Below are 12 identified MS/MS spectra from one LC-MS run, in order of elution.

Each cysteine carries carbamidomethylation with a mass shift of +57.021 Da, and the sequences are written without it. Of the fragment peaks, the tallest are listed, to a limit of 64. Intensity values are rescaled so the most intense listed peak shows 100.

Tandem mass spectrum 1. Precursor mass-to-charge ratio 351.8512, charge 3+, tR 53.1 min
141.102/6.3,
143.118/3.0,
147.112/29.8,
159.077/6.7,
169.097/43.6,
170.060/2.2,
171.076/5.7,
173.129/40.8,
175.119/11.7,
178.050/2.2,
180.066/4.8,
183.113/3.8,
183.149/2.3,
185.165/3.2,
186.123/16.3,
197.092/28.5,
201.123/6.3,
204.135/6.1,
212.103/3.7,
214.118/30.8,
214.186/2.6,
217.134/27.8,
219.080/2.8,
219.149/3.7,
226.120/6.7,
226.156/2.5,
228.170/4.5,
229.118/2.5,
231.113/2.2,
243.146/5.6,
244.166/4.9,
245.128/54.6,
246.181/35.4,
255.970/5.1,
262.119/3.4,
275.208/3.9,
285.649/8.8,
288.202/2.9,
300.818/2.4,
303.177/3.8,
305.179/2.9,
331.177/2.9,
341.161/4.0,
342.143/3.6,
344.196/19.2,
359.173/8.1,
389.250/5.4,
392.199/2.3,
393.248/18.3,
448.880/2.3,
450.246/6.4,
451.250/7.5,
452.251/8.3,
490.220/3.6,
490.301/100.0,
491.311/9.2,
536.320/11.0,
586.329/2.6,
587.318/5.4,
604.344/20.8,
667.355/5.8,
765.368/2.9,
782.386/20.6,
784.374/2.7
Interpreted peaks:
| m/z | ion |
|---|---|
| 147.112 | y1 |
| 159.077 | b2 |
| 244.166 | a3 |
| 275.208 | y2 |
| 389.250 | y3 |
| 536.320 | y4 |
| 667.355 | y5 |
| 765.368 | y6-NH3 |
| 782.386 | y6 |
Candidates, best first:
1. ASLDMFNKK: 90%
Intensity explained: 13%; Protein: Hydroxymethylglutaryl-CoA synthase, mitochondrial (Hmgcs2, P22791); Position in protein: 359-367

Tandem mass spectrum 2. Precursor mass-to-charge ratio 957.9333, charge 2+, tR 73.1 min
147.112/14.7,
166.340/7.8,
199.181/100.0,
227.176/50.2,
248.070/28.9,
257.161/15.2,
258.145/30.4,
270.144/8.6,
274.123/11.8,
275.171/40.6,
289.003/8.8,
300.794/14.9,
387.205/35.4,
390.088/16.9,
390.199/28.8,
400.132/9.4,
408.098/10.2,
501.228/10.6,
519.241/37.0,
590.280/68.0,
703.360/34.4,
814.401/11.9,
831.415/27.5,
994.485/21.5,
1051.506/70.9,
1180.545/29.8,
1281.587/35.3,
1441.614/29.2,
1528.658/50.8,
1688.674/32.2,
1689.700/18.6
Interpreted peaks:
| m/z | ion |
|---|---|
| 147.112 | y1 |
| 199.181 | a2 |
| 227.176 | b2 |
| 248.070 | internal CS |
| 257.161 | y2-H2O |
| 258.145 | y2-NH3 |
| 274.123 | internal IC |
| 275.171 | y2 |
| 387.205 | b3 |
| 390.088 | internal CSC-H2O |
| 390.199 | y3 |
| 408.098 | internal CSC |
| 501.228 | y4-H2O |
| 519.241 | y4 |
| 590.280 | y5 |
| 703.360 | y6 |
| 814.401 | y7-NH3 |
| 831.415 | y7 |
| 994.485 | y8 |
| 1051.506 | y9 |
| 1180.545 | y10 |
| 1281.587 | y11 |
| 1441.614 | y12 |
| 1528.658 | y13 |
| 1688.674 | y14 |
Candidates, best first:
1. IICSCTEGYQLAEDQK: 99%
Intensity explained: 93%; Protein: Coagulation factor IX (F9, P16296); Position in protein: 146-161

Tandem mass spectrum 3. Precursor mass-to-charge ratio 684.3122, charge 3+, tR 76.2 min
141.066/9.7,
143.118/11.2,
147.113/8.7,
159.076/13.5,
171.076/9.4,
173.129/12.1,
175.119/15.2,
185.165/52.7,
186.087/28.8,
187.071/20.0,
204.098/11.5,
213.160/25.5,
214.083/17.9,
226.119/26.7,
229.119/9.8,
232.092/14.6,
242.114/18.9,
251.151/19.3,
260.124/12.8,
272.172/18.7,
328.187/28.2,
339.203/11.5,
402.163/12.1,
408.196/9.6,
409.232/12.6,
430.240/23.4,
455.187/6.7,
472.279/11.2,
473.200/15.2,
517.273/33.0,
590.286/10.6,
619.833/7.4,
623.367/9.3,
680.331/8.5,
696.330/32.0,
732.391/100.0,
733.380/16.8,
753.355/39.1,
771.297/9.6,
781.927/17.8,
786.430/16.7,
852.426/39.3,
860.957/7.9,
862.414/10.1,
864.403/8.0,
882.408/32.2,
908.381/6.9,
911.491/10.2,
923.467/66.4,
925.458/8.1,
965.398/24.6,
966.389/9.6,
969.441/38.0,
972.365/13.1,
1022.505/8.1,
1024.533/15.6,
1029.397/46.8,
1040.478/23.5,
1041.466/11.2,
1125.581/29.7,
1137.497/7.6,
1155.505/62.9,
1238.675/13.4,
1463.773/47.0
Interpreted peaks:
| m/z | ion |
|---|---|
| 147.113 | y1 |
| 408.196 | y3 |
| 590.286 | b6 |
| 753.355 | b7 |
| 771.297 | y6 |
| 852.426 | b8 |
| 908.381 | y9-CH4SO |
| 923.467 | b9 |
| 965.398 | y10-CH4SO |
| 972.365 | y9 |
| 1029.397 | y10 |
Candidates, best first:
1. KGAFDAYVAVGGGSTM(+15.99)DTCK: 90%
Intensity explained: 21%; Protein: Hydroxyacid-oxoacid transhydrogenase, mitochondrial (Adhfe1, Q4QQW3); Position in protein: 128-147

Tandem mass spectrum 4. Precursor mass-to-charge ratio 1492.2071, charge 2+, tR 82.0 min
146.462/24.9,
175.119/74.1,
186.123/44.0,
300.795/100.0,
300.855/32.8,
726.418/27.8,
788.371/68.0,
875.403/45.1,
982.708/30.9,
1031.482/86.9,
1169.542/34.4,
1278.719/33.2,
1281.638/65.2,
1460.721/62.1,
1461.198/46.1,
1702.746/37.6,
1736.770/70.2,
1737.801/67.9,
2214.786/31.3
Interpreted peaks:
| m/z | ion |
|---|---|
| 175.119 | y1 |
| 186.123 | internal GK |
| 726.418 | b8 |
| 788.371 | y7 |
| 875.403 | y8 |
| 1031.482 | y10 |
| 1281.638 | y12 |
| 1702.746 | b17 |
| 1736.770 | y17 |
Candidates, best first:
1. TSGKPIAATM(+15.99)CIGPEGDLHGVSPGECAVR: 90%
Intensity explained: 53%

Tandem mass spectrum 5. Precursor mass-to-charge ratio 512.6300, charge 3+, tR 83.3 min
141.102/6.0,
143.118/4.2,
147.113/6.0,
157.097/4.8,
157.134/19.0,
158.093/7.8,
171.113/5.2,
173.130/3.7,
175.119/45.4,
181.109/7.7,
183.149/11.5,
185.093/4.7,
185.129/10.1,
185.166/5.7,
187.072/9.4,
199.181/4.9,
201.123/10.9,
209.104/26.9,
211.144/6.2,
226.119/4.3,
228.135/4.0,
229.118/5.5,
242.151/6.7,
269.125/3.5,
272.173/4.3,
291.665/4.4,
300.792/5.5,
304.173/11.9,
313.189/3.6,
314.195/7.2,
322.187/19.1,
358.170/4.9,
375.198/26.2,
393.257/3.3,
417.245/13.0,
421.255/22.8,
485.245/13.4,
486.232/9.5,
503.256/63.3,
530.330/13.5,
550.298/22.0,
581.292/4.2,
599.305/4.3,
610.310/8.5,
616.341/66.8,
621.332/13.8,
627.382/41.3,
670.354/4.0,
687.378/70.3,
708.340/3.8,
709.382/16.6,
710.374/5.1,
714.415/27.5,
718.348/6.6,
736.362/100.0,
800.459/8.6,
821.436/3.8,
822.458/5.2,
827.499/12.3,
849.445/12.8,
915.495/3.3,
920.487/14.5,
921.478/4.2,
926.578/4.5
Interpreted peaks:
| m/z | ion |
|---|---|
| 158.093 | y1-NH3 |
| 175.119 | y1 |
| 314.195 | y5++ |
| 417.245 | y3 |
| 530.330 | y4 |
| 610.310 | b5 |
| 627.382 | y5 |
| 709.382 | b6 |
| 714.415 | y6 |
| 822.458 | b7 |
| 827.499 | y7 |
Candidates, best first:
1. KHNMVVISPILER: 99%
Intensity explained: 22%; Protein: Beta-ureidopropionase (Upb1, Q03248); Position in protein: 157-169
Likely also present: HALVEADIAIQAER (3+), giving b2 209.104, b3 322.187, y3 375.198, b4 421.255, y4 503.256, b5 550.298, y5 616.341, b6 621.332, y6 687.378, b7 736.362, y7 800.459, b8 849.445, y8 915.495, b9 920.487

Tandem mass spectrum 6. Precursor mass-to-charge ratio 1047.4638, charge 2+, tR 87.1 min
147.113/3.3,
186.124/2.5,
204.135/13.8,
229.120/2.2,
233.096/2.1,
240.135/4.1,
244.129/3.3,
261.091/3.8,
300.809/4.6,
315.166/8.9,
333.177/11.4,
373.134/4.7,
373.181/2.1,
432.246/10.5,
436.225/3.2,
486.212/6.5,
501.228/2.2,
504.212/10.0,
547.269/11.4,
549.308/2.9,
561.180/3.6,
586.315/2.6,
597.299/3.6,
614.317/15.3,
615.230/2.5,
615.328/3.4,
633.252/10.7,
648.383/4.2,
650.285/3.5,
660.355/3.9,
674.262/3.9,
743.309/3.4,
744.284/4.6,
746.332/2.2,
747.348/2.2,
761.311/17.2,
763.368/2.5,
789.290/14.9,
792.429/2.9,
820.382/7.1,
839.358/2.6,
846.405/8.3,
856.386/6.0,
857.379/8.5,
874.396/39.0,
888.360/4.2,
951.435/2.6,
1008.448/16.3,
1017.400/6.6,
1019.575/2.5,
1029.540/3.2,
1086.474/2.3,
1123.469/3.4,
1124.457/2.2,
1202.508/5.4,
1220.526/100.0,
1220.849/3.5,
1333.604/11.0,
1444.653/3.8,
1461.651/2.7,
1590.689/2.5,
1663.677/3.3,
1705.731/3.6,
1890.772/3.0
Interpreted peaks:
| m/z | ion |
|---|---|
| 147.113 | y1 |
| 186.124 | y2-H2O |
| 204.135 | y2 |
| 233.096 | a2 |
| 244.129 | internal KD |
| 261.091 | b2 |
| 315.166 | y3-H2O |
| 333.177 | y3 |
| 373.134 | internal DEQ |
| 432.246 | y4 |
| 501.228 | internal KDEQ |
| 504.212 | b4 |
| 547.269 | y5 |
| 561.180 | internal PDGMC |
| 633.252 | b5 |
| 660.355 | y6 |
| 674.262 | internal PDGMCI |
| 743.309 | b6-H2O |
| 744.284 | b6-NH3 |
| 761.311 | b6 |
| 820.382 | y7 |
| 846.405 | a7 |
| 856.386 | b7-H2O |
| 857.379 | b7-NH3 |
| 874.396 | b7 |
| 951.435 | y8 |
| 1008.448 | y9 |
| 1086.474 | b9 |
| 1123.469 | y10 |
| 1202.508 | y11-H2O |
| 1220.526 | y11 |
| 1333.604 | y12 |
| 1444.653 | y13-NH3 |
| 1461.651 | y13 |
| 1590.689 | y14 |
| 1705.731 | y15 |
| 1890.772 | b16 |
Candidates, best first:
1. MEKDEQIPDGMCIDVEGK: 99%
Intensity explained: 76%; Protein: Regucalcin (Rgn, Q03336); Position in protein: 196-213

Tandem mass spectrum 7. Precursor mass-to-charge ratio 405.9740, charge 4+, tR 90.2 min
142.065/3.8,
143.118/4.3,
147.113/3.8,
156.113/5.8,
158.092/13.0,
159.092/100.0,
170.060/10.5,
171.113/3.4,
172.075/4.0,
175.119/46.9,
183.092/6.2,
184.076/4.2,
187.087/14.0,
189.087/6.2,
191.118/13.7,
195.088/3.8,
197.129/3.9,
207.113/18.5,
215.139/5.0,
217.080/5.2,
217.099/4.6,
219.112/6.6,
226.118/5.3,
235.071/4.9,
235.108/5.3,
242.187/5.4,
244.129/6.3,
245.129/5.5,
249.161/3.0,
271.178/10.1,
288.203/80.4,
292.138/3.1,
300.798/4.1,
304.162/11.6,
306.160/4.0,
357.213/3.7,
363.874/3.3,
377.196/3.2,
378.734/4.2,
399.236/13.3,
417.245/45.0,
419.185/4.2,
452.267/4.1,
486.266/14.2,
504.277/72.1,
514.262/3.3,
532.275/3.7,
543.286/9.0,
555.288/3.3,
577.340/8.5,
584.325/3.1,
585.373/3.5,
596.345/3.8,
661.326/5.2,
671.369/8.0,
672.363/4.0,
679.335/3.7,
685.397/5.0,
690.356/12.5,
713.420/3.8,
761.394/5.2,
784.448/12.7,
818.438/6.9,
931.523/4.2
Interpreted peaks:
| m/z | ion |
|---|---|
| 143.118 | internal VA-CO |
| 158.092 | y1-NH3 |
| 159.092 | immonium W |
| 171.113 | internal VA |
| 175.119 | y1 |
| 189.087 | internal SE-CO |
| 191.118 | internal AF-CO |
| 217.080 | internal SE |
| 219.112 | internal AF |
| 242.187 | b2 |
| 244.129 | y4-NH3++ |
| 271.178 | y2-NH3 |
| 288.203 | y2 |
| 357.213 | b3 |
| 399.236 | y3-H2O |
| 417.245 | y3 |
| 486.266 | y4-H2O |
| 504.277 | y4 |
| 596.345 | b5-H2O |
| 690.356 | y5 |
| 713.420 | b6 |
| 784.448 | b7 |
| 931.523 | b8 |
Candidates, best first:
1. LKDKEVAFWSELR: 99%
Intensity explained: 68%; Protein: Carboxylesterase 1D (Ces1d, P16303); Position in protein: 537-549

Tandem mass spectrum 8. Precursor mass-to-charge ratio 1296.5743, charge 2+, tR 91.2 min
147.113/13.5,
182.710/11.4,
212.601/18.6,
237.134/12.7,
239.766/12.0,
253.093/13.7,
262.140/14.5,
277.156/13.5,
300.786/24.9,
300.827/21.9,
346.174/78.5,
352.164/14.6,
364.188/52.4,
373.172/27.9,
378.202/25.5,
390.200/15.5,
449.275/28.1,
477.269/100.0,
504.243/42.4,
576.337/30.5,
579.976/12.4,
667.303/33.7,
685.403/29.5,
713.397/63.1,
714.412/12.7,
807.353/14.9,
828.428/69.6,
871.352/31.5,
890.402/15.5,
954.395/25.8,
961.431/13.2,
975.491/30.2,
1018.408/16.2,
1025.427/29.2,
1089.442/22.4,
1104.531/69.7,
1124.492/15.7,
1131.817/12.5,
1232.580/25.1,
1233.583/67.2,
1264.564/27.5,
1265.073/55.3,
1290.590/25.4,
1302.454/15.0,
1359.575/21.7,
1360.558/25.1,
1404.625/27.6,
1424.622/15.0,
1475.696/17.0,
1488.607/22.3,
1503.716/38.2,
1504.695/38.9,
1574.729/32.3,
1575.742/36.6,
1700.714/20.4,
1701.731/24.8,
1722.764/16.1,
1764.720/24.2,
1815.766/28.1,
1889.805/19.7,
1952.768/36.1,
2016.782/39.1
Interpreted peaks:
| m/z | ion |
|---|---|
| 147.113 | y1 |
| 237.134 | internal VH |
| 253.093 | internal HD |
| 262.140 | y2 |
| 277.156 | internal YL |
| 346.174 | b3-H2O |
| 352.164 | internal VHD |
| 364.188 | b3 |
| 373.172 | y3-NH3 |
| 378.202 | internal TYL |
| 390.200 | y3 |
| 449.275 | a4 |
| 477.269 | b4 |
| 504.243 | y4 |
| 576.337 | b5 |
| 667.303 | y5 |
| 685.403 | a6 |
| 713.397 | b6 |
| 828.428 | b7 |
| 871.352 | y7 |
| 954.395 | y8-CH4SO |
| 975.491 | b8 |
| 1018.408 | y8 |
| 1025.427 | y9-CH4SO |
| 1089.442 | y9 |
| 1104.531 | b9 |
| 1233.583 | b10 |
| 1264.564 | p-CH4SO++ |
| 1265.073 | p-CH4SO++ isotope |
| 1290.590 | b11 |
| 1359.575 | y13 |
| 1404.625 | b13 |
| 1488.607 | y14 |
| 1503.716 | b14 |
| 1574.729 | b15 |
| 1575.742 | b15 isotope |
| 1700.714 | y16-CH4SO |
| 1701.731 | y16-CH4SO isotope |
| 1764.720 | y16 |
| 2016.782 | y18 |
Candidates, best first:
1. VTYLVHDFEEGGGVAM(+15.99)GM(+15.99)YNQDK: 99%
Intensity explained: 76%

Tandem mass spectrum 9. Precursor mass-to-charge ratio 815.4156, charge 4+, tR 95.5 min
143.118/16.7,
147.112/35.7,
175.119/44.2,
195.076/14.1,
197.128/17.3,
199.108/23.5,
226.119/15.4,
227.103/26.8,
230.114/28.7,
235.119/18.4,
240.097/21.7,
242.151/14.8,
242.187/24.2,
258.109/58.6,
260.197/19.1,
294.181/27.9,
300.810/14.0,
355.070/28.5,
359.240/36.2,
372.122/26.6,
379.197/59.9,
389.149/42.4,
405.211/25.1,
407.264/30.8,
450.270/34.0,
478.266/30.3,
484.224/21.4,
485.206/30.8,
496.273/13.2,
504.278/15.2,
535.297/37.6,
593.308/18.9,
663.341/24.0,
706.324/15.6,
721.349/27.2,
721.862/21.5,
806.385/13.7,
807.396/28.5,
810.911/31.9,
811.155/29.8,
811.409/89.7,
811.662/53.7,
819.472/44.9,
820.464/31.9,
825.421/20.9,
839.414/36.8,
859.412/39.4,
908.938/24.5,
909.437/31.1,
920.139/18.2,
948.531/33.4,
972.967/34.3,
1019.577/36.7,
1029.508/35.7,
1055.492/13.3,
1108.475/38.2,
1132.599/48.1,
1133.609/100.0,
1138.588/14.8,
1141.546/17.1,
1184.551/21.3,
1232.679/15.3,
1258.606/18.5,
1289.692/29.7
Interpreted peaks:
| m/z | ion |
|---|---|
| 175.119 | y1 |
| 230.114 | a2 |
| 240.097 | b2-H2O |
| 258.109 | b2 |
| 359.240 | y3 |
| 372.122 | b3-NH3 |
| 389.149 | b3 |
| 478.266 | y8++ |
| 484.224 | b4-H2O |
| 485.206 | b4-NH3 |
| 535.297 | y9++ |
| 721.349 | y13++ |
| 810.911 | p-H2O++++ |
| 811.155 | p-NH3++++ |
| 811.409 | p-NH3++++ isotope |
| 811.662 | p-NH3++++ 2nd isotope |
| 825.421 | y7-NH3 |
| 839.414 | y22+++ |
| 859.412 | y15++ |
| 908.938 | y16++ |
| 909.437 | y16++ isotope |
| 972.967 | y17++ |
| 1029.508 | y18++ |
| 1141.546 | y20++ |
| 1258.606 | y22++ |
Candidates, best first:
1. QEMLLKPHSHIQVFEGAEDNLPDRDALR: 90%
Intensity explained: 45%; Protein: Glycerate kinase (Glyctk, Q0VGK3); Position in protein: 126-153

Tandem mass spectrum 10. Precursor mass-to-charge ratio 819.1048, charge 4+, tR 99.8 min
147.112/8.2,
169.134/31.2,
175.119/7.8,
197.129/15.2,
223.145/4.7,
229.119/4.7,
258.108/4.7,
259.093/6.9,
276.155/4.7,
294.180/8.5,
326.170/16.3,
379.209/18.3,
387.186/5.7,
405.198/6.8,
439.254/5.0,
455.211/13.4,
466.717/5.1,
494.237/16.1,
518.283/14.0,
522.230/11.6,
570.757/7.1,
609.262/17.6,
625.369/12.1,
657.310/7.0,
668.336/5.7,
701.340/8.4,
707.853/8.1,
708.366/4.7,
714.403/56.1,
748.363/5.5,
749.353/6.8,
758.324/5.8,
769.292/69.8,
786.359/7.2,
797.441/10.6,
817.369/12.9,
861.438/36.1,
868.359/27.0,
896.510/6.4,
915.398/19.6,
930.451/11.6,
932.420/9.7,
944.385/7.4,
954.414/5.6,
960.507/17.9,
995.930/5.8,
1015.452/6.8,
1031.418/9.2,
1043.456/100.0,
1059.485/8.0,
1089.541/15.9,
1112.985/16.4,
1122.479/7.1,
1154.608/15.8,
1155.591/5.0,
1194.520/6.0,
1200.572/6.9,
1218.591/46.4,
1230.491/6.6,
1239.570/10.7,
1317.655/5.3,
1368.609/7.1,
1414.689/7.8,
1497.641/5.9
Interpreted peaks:
| m/z | ion |
|---|---|
| 175.119 | y1 |
| 379.209 | y3 |
| 494.237 | y4 |
| 609.262 | y5 |
| 769.292 | y6 |
| 817.369 | b7 |
| 868.359 | y7 |
| 930.451 | b8 |
| 954.414 | b17++ |
| 995.930 | b18-H2O++ |
| 1031.418 | y8 |
| 1059.485 | b9 |
| 1112.985 | b20-H2O++ |
| 1194.520 | b21-H2O++ |
Candidates, best first:
1. SSEERDLIESSSYEHGTTFSYVCDDGFR: 90%
Intensity explained: 26%
Likely also present: VWAHYEEQPVEEVM(+15.99)PVLEEK (3+), giving y1 147.112, y2 276.155, y3 405.198, y4 518.283, b5 657.310, y6 714.403, b6 786.359, y7 861.438, b7 915.398, y8 960.507, b8 1043.456, y9 1089.541, y10 1218.591, b10 1239.570, y11 1317.655

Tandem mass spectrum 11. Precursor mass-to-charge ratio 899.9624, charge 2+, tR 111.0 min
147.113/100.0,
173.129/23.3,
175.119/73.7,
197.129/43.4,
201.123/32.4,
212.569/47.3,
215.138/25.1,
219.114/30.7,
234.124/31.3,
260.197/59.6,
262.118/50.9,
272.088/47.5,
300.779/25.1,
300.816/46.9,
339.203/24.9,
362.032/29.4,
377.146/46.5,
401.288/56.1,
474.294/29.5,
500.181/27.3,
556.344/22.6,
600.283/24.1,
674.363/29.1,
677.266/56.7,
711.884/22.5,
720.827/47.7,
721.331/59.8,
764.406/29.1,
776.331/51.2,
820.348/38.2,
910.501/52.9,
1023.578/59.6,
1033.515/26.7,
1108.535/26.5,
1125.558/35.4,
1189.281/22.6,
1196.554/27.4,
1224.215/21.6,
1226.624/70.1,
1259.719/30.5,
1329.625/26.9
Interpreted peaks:
| m/z | ion |
|---|---|
| 147.113 | y1 |
| 234.124 | a2 |
| 260.197 | y2 |
| 262.118 | b2 |
| 377.146 | b3 |
| 474.294 | y4 |
| 674.363 | y6 |
| 677.266 | b5 |
| 711.884 | y12++ |
| 720.827 | b12++ |
| 721.331 | b12++ isotope |
| 776.331 | b6 |
| 910.501 | y8 |
| 1023.578 | y9 |
| 1108.535 | b9-NH3 |
| 1125.558 | b9 |
| 1259.719 | y11 |
Candidates, best first:
1. NFDYHVLHVAEDVIK: 99%
Intensity explained: 48%; Protein: Prostaglandin G/H synthase 1 (Ptgs1, Q63921); Position in protein: 441-455

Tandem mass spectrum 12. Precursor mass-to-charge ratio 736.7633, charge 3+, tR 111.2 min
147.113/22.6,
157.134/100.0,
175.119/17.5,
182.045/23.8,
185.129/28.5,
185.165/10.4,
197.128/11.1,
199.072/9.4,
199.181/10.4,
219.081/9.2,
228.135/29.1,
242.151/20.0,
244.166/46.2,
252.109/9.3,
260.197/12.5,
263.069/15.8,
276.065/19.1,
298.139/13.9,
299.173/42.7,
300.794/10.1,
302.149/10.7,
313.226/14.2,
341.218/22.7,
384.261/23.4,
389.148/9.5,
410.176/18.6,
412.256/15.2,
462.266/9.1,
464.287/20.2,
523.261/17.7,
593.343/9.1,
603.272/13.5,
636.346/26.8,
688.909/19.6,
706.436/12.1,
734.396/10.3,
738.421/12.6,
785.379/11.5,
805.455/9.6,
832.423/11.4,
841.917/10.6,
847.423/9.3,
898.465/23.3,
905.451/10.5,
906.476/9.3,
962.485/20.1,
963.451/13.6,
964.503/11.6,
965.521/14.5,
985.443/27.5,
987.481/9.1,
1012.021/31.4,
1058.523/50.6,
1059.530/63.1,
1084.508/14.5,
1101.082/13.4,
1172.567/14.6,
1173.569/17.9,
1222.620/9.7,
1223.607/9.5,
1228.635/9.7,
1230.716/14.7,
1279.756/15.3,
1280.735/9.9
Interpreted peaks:
| m/z | ion |
|---|---|
| 147.113 | y1 |
| 244.166 | y2 |
| 410.176 | b4 |
| 523.261 | b5 |
| 636.346 | b6 |
| 688.909 | y13++ |
| 1279.756 | y12 |
Candidates, best first:
1. GSHQLLVPPPEALSKPLSIPK: 90%
Intensity explained: 14%; Protein: Alanine--glyoxylate aminotransferase (Agxt, P09139); Position in protein: 24-44

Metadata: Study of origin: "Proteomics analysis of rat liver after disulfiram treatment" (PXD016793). The biological material was derived from Rattus norvegicus. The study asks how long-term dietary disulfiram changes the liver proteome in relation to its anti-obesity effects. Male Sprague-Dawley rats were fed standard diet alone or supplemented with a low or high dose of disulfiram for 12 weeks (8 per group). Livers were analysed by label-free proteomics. Experimental condition: strain: Sprague-Dawley; material: liver; treatment: none (standard diet alone); dose: 0 mg/kg body weight; medium: standard diet; time: 12 weeks. Protease used: trypsin. Instrument: Q Exactive; fragmentation: HCD.